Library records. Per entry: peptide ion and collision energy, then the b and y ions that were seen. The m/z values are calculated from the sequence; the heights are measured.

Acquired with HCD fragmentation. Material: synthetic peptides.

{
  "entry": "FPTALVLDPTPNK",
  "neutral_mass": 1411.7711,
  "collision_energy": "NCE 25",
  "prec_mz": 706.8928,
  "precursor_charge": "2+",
  "ms2": [[147.113, 2, "y1"], [245.128, 17, "b2"], [346.176, 11, "b3"], [358.208, 33, "y3"], [417.213, 13, "b4"], [459.256, 2, "y4"], [498.790, 2, "y9 2+"], [530.297, 23, "b5"], [556.309, 100, "y5"], [584.832, 2, "y11 2+"], [629.366, 29, "b6"], [633.359, 43, "y12 2+"], [671.336, 24, "y6"], [742.450, 13, "b7"], [784.420, 44, "y7"], [857.477, 68, "b8"], [883.488, 47, "y8"], [996.572, 33, "y9"], [1055.577, 11, "b10"], [1067.609, 20, "y10"], [1168.657, 32, "y11"], [1266.673, 2, "b12"]]
}

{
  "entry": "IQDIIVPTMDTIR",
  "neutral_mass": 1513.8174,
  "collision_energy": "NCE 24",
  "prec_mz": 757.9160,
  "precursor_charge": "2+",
  "ms2": [[175.119, 2, "y1"], [242.150, 22, "b2"], [357.177, 34, "b3"], [470.261, 31, "b4"], [583.345, 16, "b5"], [682.413, 15, "b6"], [701.374, 3, "y12 2+"], [736.366, 3, "y6"], [779.466, 2, "b7"], [833.419, 100, "y7"], [932.487, 48, "y8"], [1045.571, 45, "y9"], [1158.655, 8, "y10"], [1273.682, 31, "y11"]]
}

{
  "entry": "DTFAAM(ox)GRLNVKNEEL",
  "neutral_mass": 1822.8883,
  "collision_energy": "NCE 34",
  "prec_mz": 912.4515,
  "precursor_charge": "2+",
  "ms2": [[132.102, 24, "y1"], [217.082, 93, "b2"], [261.145, 12, "y2"], [364.150, 90, "b3"], [435.187, 100, "b4"], [504.230, 10, "y4"], [506.225, 39, "b5"], [596.793, 7, "b11 2+"], [632.325, 73, "y5"], [695.361, 7, "y12 2+"], [717.862, 39, "b13 2+"], [730.880, 10, "y13 2+"], [731.393, 17, "y6"], [782.383, 12, "b14 2+"], [845.436, 12, "y7"], [846.904, 10, "b15 2+"], [958.520, 12, "y8"], [979.467, 15, "b9"], [1093.510, 44, "b10"], [1171.643, 39, "y10"], [1192.578, 54, "b11"], [1320.673, 22, "b12"], [1389.715, 15, "y12"]]
}

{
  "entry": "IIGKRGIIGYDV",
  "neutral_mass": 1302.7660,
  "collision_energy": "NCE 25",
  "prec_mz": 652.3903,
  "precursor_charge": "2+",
  "ms2": [[118.086, 1, "y1"], [227.175, 11, "b2"], [233.113, 17, "y2"], [284.197, 1, "b3"], [396.177, 3, "y3"], [412.292, 2, "b4"], [426.295, 5, "b8 2+"], [453.198, 5, "y4"], [454.806, 2, "b9 2+"], [536.337, 20, "b10 2+"], [539.306, 17, "y10 2+"], [566.282, 5, "y5"], [568.393, 2, "b5"], [593.851, 100, "b11 2+"], [595.848, 12, "y11 2+"], [625.414, 4, "b6"], [738.498, 8, "b7"], [851.583, 13, "b8"], [892.489, 2, "y8"], [908.604, 4, "b9"], [1071.667, 6, "b10"], [1077.605, 15, "y10"]]
}

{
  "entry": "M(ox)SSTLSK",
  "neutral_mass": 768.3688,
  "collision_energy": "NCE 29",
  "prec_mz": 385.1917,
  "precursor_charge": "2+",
  "ms2": [[147.113, 51, "y1"], [234.145, 100, "y2"], [235.075, 19, "b2"], [347.229, 39, "y3"], [448.277, 24, "y4"], [535.309, 43, "y5"], [622.341, 46, "y6"]]
}

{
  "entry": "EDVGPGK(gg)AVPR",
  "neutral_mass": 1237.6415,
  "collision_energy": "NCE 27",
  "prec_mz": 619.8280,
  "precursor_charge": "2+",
  "ms2": [[175.119, 5, "y1"], [245.077, 49, "b2"], [272.172, 89, "y2"], [344.145, 10, "b3"], [371.240, 16, "y3"], [401.167, 5, "b4"], [419.748, 78, "y7 2+"], [442.277, 40, "y4"], [448.259, 93, "y8 2+"], [497.793, 56, "y9 2+"], [555.307, 6, "y10 2+"], [684.415, 12, "y5"], [741.437, 8, "y6"], [797.379, 10, "b7"], [838.489, 73, "y7"], [868.416, 5, "b8"], [895.511, 100, "y8"], [967.484, 27, "b9"], [994.579, 10, "y9"]]
}

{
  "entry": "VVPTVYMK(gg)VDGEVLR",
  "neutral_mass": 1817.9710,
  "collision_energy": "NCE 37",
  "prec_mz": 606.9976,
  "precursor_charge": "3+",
  "ms2": [[175.119, 29, "y1"], [199.144, 21, "b2"], [288.203, 7, "y2"], [387.271, 20, "y3"], [515.288, 9, "y8 2+"], [516.314, 8, "y4"], [573.336, 97, "y5"], [580.808, 9, "y9 2+"], [662.340, 5, "y10 2+"], [688.362, 100, "y6"], [762.398, 2, "y12 2+"], [787.431, 74, "y7"], [860.459, 3, "y14 2+"], [1029.569, 36, "y8"], [1160.609, 32, "y9"], [1323.673, 36, "y10"], [1422.741, 8, "y11"], [1523.789, 3, "y12"]]
}

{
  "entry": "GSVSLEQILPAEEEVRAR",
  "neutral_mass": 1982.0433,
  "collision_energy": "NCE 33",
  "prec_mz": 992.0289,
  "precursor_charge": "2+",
  "ms2": [[175.119, 33, "y1"], [501.326, 33, "y4"], [701.346, 17, "b7"], [705.889, 50, "y12 2+"], [759.411, 17, "y6"], [814.430, 33, "b8"], [870.468, 33, "y15 2+"], [1056.543, 100, "y9"], [1169.627, 33, "y10"]]
}